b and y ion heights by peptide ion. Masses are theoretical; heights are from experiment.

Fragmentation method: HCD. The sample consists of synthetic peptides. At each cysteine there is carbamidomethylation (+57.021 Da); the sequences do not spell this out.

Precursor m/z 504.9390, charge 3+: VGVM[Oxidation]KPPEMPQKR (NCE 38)
157.097	21	b2
175.119	12	y1
256.166	4	b3
264.666	15	y4^2+
303.214	3	y2
330.187	4	y5^2+
403.201	3	b4
427.726	1	b8^2+
431.272	7	y3
443.234	16	y7^2+
491.761	60	y8^2+
528.325	49	y4
555.808	5	y9^2+
629.326	5	y10^2+
659.366	19	y5
707.371	5	y12^2+
788.408	8	y6
854.444	2	b8
885.461	30	y7
982.514	100	y8
1110.609	6	y9

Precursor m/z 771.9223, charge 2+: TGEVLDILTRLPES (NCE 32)
159.076	21	b2
288.119	100	b3
332.145	76	y3
387.187	51	b4
445.229	16	y4
500.271	13	b5
549.811	10	b10^2+
601.330	28	y5
615.298	24	b6
702.378	57	y6
728.383	14	b7
815.462	87	y7
928.546	48	y8
942.514	5	b9
1043.573	90	y9
1098.615	30	b10
1156.657	70	y10
1211.699	49	b11
1255.726	17	y11

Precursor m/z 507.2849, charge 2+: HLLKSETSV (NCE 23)
118.086	3	y1
205.118	19	y2
251.150	79	b2
306.166	7	y3
354.706	2	b6^2+
364.234	9	b3
405.229	21	b7^2+
448.745	41	b8^2+
492.329	4	b4
522.241	3	y5
579.361	3	b5
650.336	13	y6
708.404	12	b6
763.420	100	y7
809.452	13	b7
876.504	36	y8
896.484	4	b8

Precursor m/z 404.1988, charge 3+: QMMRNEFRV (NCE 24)
118.086	11	y1
260.106	7	b2
274.187	11	y2
410.725	73	y6^2+
421.256	47	y3
476.245	100	y7^2+
541.765	43	y8^2+
547.248	7	b4
550.298	13	y4
664.341	15	y5

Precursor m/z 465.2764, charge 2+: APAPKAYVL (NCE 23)
132.102	43	y1
169.097	36	b2
231.170	11	y2
240.134	21	b3
345.713	3	y6^2+
381.231	4	y7^2+
394.234	1	y3
399.729	26	b8^2+
429.758	88	y8^2+
465.282	100	b5
536.319	2	b6
593.366	2	y5
690.419	49	y6
699.382	36	b7
761.456	38	y7
798.451	62	b8
858.508	7	y8

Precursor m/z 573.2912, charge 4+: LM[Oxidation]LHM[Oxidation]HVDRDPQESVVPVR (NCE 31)
175.119	18	y1
186.124	13	y3^2+
235.658	6	y4^2+
261.127	13	b2
274.187	3	y2
371.240	100	y3
374.211	1	b3
398.186	8	b6^2+
427.534	1	b10^3+
447.720	2	b7^2+
470.309	49	y4
502.571	7	b12^3+
505.785	5	y9^2+
511.270	4	b4
544.953	3	y14^3+
545.585	15	b13^3+
569.377	24	y5
574.596	13	b14^3+
593.965	6	y15^3+
639.651	17	y16^3+
640.797	6	b10^2+
656.409	23	y6
677.346	24	y17^3+
698.863	19	y12^2+
706.015	2	b18^3+
726.358	17	y18^3+
748.397	15	y13^2+
753.353	9	b12^2+
785.452	16	y7
795.364	3	b6
816.926	14	y14^2+
817.874	12	b13^2+
861.390	18	b14^2+
890.444	7	y15^2+
910.925	7	b15^2+
1010.563	8	y9

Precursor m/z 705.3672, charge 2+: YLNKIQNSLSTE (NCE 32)
148.060	75	y1
249.108	100	y2
277.155	45	b2
336.140	22	y3
391.198	18	b3
437.743	6	b7^2+
481.259	31	b8^2+
519.293	20	b4
632.377	48	b5
760.435	20	b6
874.478	14	b7
961.510	32	b8
1074.594	15	b9
1133.580	25	y10
1161.626	11	b10

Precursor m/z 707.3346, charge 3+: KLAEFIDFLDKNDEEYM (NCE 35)
150.058	100	y1
242.186	6	b2
313.122	53	y2
313.223	6	b3
442.266	9	b4
589.334	14	b5
702.419	15	b6
717.885	3	b12^2+
775.398	10	b13^2+
817.445	20	b7
839.920	6	b14^2+
904.441	8	b15^2+
964.514	10	b8
985.973	2	b16^2+
1043.399	2	y8
1077.598	7	b9
1192.625	8	b10

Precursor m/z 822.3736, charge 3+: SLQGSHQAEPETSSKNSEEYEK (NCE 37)
147.113	52	y1
201.123	28	b2
276.155	28	y2
329.182	5	b3
386.203	6	b4
439.219	41	y3
513.741	5	y8^2+
557.257	6	y9^2+
568.261	19	y4
600.773	5	y10^2+
697.304	12	y5
720.323	17	b14^2+
738.353	45	b7
764.344	24	y13^2+
784.336	28	y6
809.390	42	b8
898.379	50	y7
938.433	100	b9
1026.474	24	y8
1113.506	20	y9
1164.528	13	b11
1200.538	21	y10
1265.576	5	b12
1301.586	14	y11
1430.628	7	y12
1527.681	22	y13

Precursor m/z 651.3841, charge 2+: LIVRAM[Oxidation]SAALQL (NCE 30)
132.102	5	y1
227.175	8	b2
260.160	27	y2
350.712	1	b6^2+
373.245	5	y3
394.228	6	b7^2+
429.747	23	b8^2+
444.282	1	y4
465.266	25	b9^2+
482.345	3	b4
521.807	4	b10^2+
553.382	1	b5
585.837	1	b11^2+
602.351	3	y6
700.417	6	b6
787.449	4	b7
858.487	21	b8
929.524	100	b9
976.524	1	y9
1042.608	61	b10
1075.593	3	y10
1170.666	5	b11